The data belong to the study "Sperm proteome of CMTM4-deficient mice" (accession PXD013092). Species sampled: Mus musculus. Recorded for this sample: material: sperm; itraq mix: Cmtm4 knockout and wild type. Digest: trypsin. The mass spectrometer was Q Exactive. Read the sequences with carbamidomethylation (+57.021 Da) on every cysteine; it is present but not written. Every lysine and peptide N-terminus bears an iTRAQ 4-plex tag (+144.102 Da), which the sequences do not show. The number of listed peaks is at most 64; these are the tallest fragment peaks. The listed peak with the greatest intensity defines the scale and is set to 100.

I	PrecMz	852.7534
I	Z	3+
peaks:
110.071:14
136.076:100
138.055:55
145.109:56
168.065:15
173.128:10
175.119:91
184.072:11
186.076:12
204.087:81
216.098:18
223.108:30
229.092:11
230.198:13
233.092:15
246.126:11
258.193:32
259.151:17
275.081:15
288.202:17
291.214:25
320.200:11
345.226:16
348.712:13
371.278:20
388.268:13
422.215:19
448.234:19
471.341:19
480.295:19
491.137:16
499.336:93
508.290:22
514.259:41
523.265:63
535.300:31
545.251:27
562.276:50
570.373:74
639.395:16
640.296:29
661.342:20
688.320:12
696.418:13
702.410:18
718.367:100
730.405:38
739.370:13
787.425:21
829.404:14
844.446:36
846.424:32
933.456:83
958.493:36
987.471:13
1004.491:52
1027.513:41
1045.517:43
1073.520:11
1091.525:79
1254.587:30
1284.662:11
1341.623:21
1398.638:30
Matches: {"ILQACGGNSLGSYSASQGVNCIR": "high"}
Modified residues: only the fixed ones | Molecular formula: C102[13C]3H174N33[15N]O36S2 | Calculated monoisotopic mass: 2555.2342 Da | Precursor error: +1.6 ppm | Intensity explained: 68% | Protein: Alanine aminotransferase 2 (Gpt2, Q8BGT5) | Organism: Mus musculus | Stretches of unproven order: none
Annotated peaks:
175.119: y1
288.202: y2
448.234: y3
562.276: y4
661.342: y5
718.367: y6
846.424: y7
933.456: y8
1004.491: y9
1091.525: y10
1254.587: y11
1341.623: y12
1398.638: y13
258.193: b1
371.278: b2
499.336: b3
570.373: b4
730.405: b5
787.425: b6
844.446: b7
958.493: b8
1045.517: b9
545.251: y4-17
829.404: y7-17
987.471: y9-17
1073.520: y10-18
1027.513: b9-18
230.198: a1
471.341: a3
702.410: a5
216.098: SQ internal
229.092: GGN internal
275.081: NC internal
136.076: Imm-Y
145.109: intact tag